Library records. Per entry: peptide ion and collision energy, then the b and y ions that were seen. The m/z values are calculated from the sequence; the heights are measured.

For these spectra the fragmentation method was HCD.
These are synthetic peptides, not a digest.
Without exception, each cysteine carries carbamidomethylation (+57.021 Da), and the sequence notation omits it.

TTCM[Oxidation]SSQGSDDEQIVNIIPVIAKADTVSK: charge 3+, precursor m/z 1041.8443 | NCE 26
1128.662[100.0] <y11>;
564.835[34.3] <y11++>;
1241.746[17.9] <y12>;
1156.621[14.9] <y22++>;
621.377[11.9] <y12++>;
1468.873[10.4] <y14>;
1307.682[9.0] <y25++>;
812.291[7.5] <b7>;
819.457[7.5] <y8>;
1443.500[7.5] <b13>;
234.145[6.0] <y2>;
510.169[6.0] <b4>;
597.201[6.0] <b5>;
784.475[6.0] <y15++>;
1264.166[6.0] <y24++>;
1354.830[6.0] <y13>;
1381.200[6.0] <y26++>;
748.420[4.5] <y7>;
932.541[4.5] <y9>;
1220.650[4.5] <y23++>;
1567.942[4.5] <y15>;
434.261[3.0] <y4>;
620.325[3.0] <y6>;
734.940[3.0] <y14++>;
841.017[3.0] <y16++>;
1084.594[3.0] <y20++>;
1556.584[3.0] <b14>

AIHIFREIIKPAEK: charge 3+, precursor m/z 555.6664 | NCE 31
740.935[100.0] <y12++>;
672.406[97.1] <y11++>;
322.187[48.6] <b3>;
615.864[45.7] <y10++>;
147.113[34.3] <y1>;
444.245[31.4] <y4>;
185.128[14.3] <b2>;
434.245[8.6] <b7++>;
435.271[8.6] <b4>;
490.787[8.6] <b8++>;
572.340[8.6] <y5>;
276.155[5.7] <y2>;
369.724[5.7] <b6++>;
685.424[5.7] <y6>;
759.943[5.7] <b13++>;
1093.652[5.7] <b9>;
542.330[2.9] <y9++>;
611.377[2.9] <b10++>;
867.484[2.9] <b7>;
980.568[2.9] <b8>

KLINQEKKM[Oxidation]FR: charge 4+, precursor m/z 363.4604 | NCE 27
363.711[100.0] <b6++>;
548.782[38.0] <y8++>;
363.210[24.0] <y5++>;
355.270[16.0] <b3>;
597.318[16.0] <y4>;
322.187[13.0] <y2>;
605.324[13.0] <y9++>;
175.119[12.0] <y1>;
441.580[12.0] <y10+++>;
469.223[12.0] <y3>;
242.186[10.0] <b2>;
427.731[9.0] <y6++>;
299.163[7.0] <y4++>;
491.761[7.0] <y7++>;
469.313[6.0] <b4>;
403.885[4.0] <y9+++>;
725.413[3.0] <y5>;
854.455[2.0] <y6>

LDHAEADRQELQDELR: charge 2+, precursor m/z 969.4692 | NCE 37
855.414[100.0] <y14++>;
288.203[63.0] <y2>;
417.246[58.0] <y3>;
175.119[43.0] <y1>;
593.812[23.0] <y9++>;
366.177[22.0] <b3>;
1521.693[19.0] <b13>;
773.415[18.0] <y6>;
1030.516[14.0] <y8>;
686.844[13.0] <y11++>;
752.321[11.0] <b7>;
437.214[10.0] <b4>;
825.871[8.0] <b14++>;
532.273[7.0] <y4>;
1165.523[6.0] <b10>;
566.257[5.0] <b5>;
639.807[5.0] <b11++>;
908.422[5.0] <b8>

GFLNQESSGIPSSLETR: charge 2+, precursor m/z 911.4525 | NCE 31
789.410[100.0] <y7>;
1133.580[30.0] <y11>;
1262.622[17.0] <y12>;
959.516[15.0] <y9>;
1046.548[14.0] <y10>;
276.167[9.0] <y2>;
205.097[8.0] <b2>;
1390.681[6.0] <y13>;
318.181[5.0] <b3>;
902.494[4.0] <y8>;
1504.724[4.0] <y14>;
175.119[3.0] <y1>;
405.209[3.0] <y3>;
432.224[3.0] <b4>;
605.325[3.0] <y5>;
692.357[3.0] <y6>;
518.293[2.0] <y4>;
560.283[2.0] <b5>;
689.325[2.0] <b6>;
920.411[1.0] <b9>

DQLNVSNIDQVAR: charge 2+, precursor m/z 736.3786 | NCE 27
902.469[100.0] <y8>;
244.093[68.0] <b2>;
1115.580[50.0] <y10>;
1001.537[33.0] <y9>;
570.288[23.0] <b5>;
588.310[21.0] <y5>;
815.437[21.0] <y7>;
1228.664[20.0] <y11>;
357.177[17.0] <b3>;
471.220[17.0] <b4>;
473.283[10.0] <y4>;
701.394[10.0] <y6>;
246.156[9.0] <y2>;
345.224[6.0] <y3>;
175.119[5.0] <y1>;
614.836[5.0] <y11++>;
884.447[5.0] <b8>;
657.320[2.0] <b6>;
501.272[1.0] <y9++>

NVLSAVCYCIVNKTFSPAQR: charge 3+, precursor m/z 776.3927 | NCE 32
1000.988[100.0] <y17++>;
214.119[96.7] <b2>;
1057.530[81.5] <y18++>;
872.419[60.9] <y14++>;
1048.553[52.2] <y9>;
806.416[48.9] <y7>;
921.953[41.3] <y15++>;
957.472[41.3] <y16++>;
327.203[33.7] <b3>;
1147.622[33.7] <y10>;
471.267[31.5] <y4>;
705.368[25.0] <y6>;
558.299[23.9] <y5>;
175.119[21.7] <y1>;
792.404[20.7] <y13++>;
1420.737[20.7] <y12>;
934.510[17.4] <y8>;
1260.706[17.4] <y11>;
710.872[16.3] <y12++>;
1583.800[10.9] <y13>;
977.482[8.7] <b17++>;
414.235[6.5] <b4>;
236.137[2.2] <y4++>

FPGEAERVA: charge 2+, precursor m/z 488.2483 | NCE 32
731.368[100.0] <y7>;
414.714[96.0] <y8++>;
828.421[26.0] <y8>;
545.304[21.0] <y5>;
674.347[15.0] <y6>;
245.128[7.0] <b2>;
474.267[6.0] <y4>;
345.224[5.0] <y3>;
302.150[2.0] <b3>;
394.190[2.0] <b7++>;
431.193[2.0] <b4>

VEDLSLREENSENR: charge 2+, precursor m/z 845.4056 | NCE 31
673.837[100.0] <y11++>;
731.350[44.0] <y12++>;
289.162[34.0] <y2>;
1401.649[18.0] <b12>;
175.119[13.0] <y1>;
344.145[12.0] <b3>;
619.279[12.0] <y5>;
877.365[11.0] <y7>;
229.118[6.0] <b2>;
748.322[6.0] <y6>;
1071.532[6.0] <b9>;
942.489[5.0] <b8>;
1515.692[3.0] <b13>;
457.229[2.0] <b4>;
517.237[2.0] <y8++>;
617.295[2.0] <y10++>;
813.446[2.0] <b7>;
1185.575[2.0] <b10>;
505.237[1.0] <y4>

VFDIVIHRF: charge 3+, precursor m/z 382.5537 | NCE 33
572.330[100.0] <y4>;
671.399[95.0] <y5>;
459.246[66.0] <y3>;
784.483[24.0] <y6>;
899.510[22.0] <y7>;
322.187[14.0] <y2>;
230.127[7.0] <y3++>;
362.171[7.0] <b3>;
286.669[6.0] <y4++>;
336.203[6.0] <y5++>;
166.086[4.0] <y1>;
247.144[4.0] <b2>;
450.259[4.0] <y7++>;
475.255[3.0] <b4>;
392.745[2.0] <y6++>;
574.324[2.0] <b5>

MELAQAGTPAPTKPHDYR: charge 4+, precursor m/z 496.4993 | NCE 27
507.262[100.0] <y8++>;
591.307[87.0] <y10++>;
394.540[56.0] <y10+++>;
338.182[40.0] <y2>;
261.090[32.0] <b2>;
687.321[23.0] <y5>;
542.780[19.0] <y9++>;
697.361[15.0] <b14++>;
573.270[12.0] <b5>;
338.510[10.0] <y8+++>;
374.174[8.0] <b3>;
701.329[8.0] <b7>;
670.341[7.0] <y12++>;
705.860[7.0] <y13++>;
1013.516[6.0] <y8>;
445.212[5.0] <b4>;
641.831[5.0] <y11++>;
344.164[4.0] <y5++>;
428.223[4.0] <y11+++>;
644.307[4.0] <b6>;
408.212[3.0] <y6++>;
590.268[3.0] <y4>;
802.376[3.0] <b8>;
453.209[2.0] <y3>;
458.735[2.0] <y7++>;
815.416[2.0] <y6>;
175.119[1.0] <y1>;
769.889[1.0] <y14++>;
805.408[1.0] <y15++>;
916.464[1.0] <y7>

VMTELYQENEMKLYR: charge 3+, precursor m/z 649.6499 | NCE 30
858.917[100.0] <y13++>;
687.330[76.7] <y10++>;
743.872[70.0] <y11++>;
1082.530[35.5] <y8>;
175.119[32.2] <y1>;
231.116[32.2] <b2>;
605.798[31.1] <y9++>;
808.393[31.1] <y12++>;
1210.589[28.9] <y9>;
924.437[26.7] <y14++>;
953.487[24.4] <y7>;
451.266[23.3] <y3>;
1373.652[16.7] <y10>;
338.182[15.6] <y2>;
710.402[15.6] <y5>;
839.444[14.4] <y6>;
579.361[13.3] <y4>;
332.164[10.0] <b3>;
461.206[3.3] <b4>